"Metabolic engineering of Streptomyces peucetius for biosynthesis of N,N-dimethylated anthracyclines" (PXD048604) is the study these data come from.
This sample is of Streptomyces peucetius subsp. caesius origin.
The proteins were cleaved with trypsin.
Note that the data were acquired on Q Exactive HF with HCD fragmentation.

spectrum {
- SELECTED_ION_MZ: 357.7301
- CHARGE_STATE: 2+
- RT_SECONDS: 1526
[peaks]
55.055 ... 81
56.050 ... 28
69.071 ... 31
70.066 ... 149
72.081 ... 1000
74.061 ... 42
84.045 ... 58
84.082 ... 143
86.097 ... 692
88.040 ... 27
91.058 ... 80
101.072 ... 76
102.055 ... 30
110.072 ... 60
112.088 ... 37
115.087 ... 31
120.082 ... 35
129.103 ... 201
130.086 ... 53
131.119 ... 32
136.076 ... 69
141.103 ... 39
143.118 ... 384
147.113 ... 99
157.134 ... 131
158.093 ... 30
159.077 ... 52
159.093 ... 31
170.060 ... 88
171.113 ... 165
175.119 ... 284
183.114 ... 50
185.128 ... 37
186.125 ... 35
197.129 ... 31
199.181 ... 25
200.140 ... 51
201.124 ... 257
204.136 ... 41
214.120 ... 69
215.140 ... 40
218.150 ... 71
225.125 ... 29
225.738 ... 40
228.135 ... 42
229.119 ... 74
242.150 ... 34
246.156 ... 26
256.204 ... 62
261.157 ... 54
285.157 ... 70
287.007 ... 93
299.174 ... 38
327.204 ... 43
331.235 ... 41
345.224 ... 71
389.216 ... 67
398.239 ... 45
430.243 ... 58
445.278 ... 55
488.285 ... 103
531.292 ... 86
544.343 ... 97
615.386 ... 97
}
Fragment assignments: y(1) 147.113, y(2) 218.150, y(3) 331.235, y(4) 445.278, y(5) 544.343, y(6) 615.386, b(2) 171.113, y(1)-H2O 129.103, y(1)-NH3 130.086, y(2)-H2O 200.140, y(2)-NH3 201.124, a(2) 143.118, internal-LA-CO 157.134, internal-LA 185.128, internal-VN-CO 186.125, internal-VN 214.120, internal-NL 228.135, internal-AVN 285.157, internal-NLA 299.174, internal-VNL 327.204, internal-AVNL 398.239, imm V 72.081, imm K-NH3 84.082, imm L/I 86.097
Peptide: VAVNLAK
Posterior probability: 0.99
Mods: none
Elemental formula: C32H59N9O9
Intensity explained: 62%
Protein's organism: Streptomyces peucetius
Neutral mass: 713.446 Da
Order taken from the database: none